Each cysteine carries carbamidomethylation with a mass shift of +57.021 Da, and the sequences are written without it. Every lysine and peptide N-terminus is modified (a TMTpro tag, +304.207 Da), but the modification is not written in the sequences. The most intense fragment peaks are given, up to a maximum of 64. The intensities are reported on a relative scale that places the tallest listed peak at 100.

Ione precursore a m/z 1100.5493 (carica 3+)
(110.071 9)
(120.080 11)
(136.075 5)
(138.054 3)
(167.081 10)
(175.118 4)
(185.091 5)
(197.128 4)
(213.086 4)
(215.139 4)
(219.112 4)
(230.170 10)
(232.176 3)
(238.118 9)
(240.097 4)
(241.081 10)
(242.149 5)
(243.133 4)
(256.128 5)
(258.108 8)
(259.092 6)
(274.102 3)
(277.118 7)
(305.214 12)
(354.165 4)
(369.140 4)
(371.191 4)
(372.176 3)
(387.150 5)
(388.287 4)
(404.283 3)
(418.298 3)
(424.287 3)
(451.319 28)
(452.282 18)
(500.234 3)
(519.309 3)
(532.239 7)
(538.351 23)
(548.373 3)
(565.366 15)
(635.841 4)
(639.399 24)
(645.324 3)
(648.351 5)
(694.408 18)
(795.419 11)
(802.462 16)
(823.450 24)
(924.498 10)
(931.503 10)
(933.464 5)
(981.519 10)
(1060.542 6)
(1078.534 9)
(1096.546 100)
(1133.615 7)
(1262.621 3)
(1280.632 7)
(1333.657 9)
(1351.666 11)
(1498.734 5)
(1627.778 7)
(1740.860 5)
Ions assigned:
451.319,y1
538.351,y2
639.399,y3
802.462,y4
931.503,y5
1060.542,y6
452.282,b1
565.366,b2
694.408,b3
823.450,b4
924.498,b5
981.519,b6
1096.546,b7
1280.632,b9
1351.666,b10
1498.734,b11
1627.778,b12
1740.860,b13
1078.534,b7-H2O
1262.621,b9-H2O
1333.657,b10-H2O
424.287,a1
167.081,internal-PS-H2O
185.091,internal-PS
213.086,internal-DP
215.139,internal-LE-CO
219.112,internal-AF
238.118,internal-PSA-H2O
240.097,internal-QE-H2O
241.081,internal-EE-H2O
242.149,internal-IQ
243.133,internal-LE
256.128,internal-PSA
258.108,internal-QE
259.092,internal-EE
274.102,internal-TGD
277.118,internal-FE
354.165,internal-LEE-H2O
369.140,internal-QEE-H2O
371.191,internal-EIQ
372.176,internal-LEE
387.150,internal-QEE
500.234,internal-EIQE
532.239,internal-PSAFE
645.324,internal-PSAFEI
120.080,immonium F
136.075,immonium Y
305.214,whole tag
First choice: FLEETGDPSAFEIQEELEEYTSK
Match probability: 99%
Not ruled out: none in contention
Molecular formula: C135[13C]14H225N27[15N]4O52 | Explained intensity: 86% | Neutral mass: 3298.626 Da | Residues whose order the peaks leave open: P8-S9, Q14-L17

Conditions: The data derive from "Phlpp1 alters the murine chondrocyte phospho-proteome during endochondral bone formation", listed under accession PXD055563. In terms of species, the sample is from Mus musculus. Recorded for this sample: material: chondrocytes; extract: total protein (unenriched); fraction: 04. Digested with trypsin. Source instrument: Orbitrap Fusion Lumos.